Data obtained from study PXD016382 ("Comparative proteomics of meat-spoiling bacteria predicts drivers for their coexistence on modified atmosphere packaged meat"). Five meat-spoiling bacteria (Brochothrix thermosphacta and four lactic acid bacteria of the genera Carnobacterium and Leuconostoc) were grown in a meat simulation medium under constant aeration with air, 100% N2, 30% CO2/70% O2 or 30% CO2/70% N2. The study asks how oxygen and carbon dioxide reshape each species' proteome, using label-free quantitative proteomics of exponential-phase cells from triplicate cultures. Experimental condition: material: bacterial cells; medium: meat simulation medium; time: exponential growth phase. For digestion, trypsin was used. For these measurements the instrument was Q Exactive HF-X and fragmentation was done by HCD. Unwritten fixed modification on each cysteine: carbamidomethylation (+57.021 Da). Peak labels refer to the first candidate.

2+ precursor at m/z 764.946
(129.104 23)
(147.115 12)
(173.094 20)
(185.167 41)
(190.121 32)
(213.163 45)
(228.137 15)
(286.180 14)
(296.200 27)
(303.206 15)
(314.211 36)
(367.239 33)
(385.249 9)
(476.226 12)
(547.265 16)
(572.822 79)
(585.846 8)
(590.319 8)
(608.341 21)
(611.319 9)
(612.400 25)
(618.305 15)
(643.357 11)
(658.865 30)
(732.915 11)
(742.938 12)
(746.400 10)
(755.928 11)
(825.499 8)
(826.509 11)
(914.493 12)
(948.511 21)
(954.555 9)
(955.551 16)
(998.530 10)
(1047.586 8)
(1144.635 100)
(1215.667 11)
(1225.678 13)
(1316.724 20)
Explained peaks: 147.115 (y1), 590.319 (y5), 948.511 (y9), 1047.586 (y10), 1144.635 (y11), 572.822 (y11++), 1215.667 (y12), 608.341 (y12++), 1316.724 (y13), 658.865 (y13++), 213.163 (b2), 314.211 (b3), 385.249 (b4), 129.104 (y1-H2O), 296.200 (b3-H2O), 367.239 (b4-H2O), 185.167 (a2), 173.094 (int TA)
Rank 1: LVTAPVGTSLKDAEK 99%
Chemical formula: C67H117N17O23; Monoisotopic mass: 1527.8508 Da; Share of listed intensity explained: 65%; Bond coverage: 7 of 14; Order not shown by the fragments: L1-V2, G7-L10, K11-E14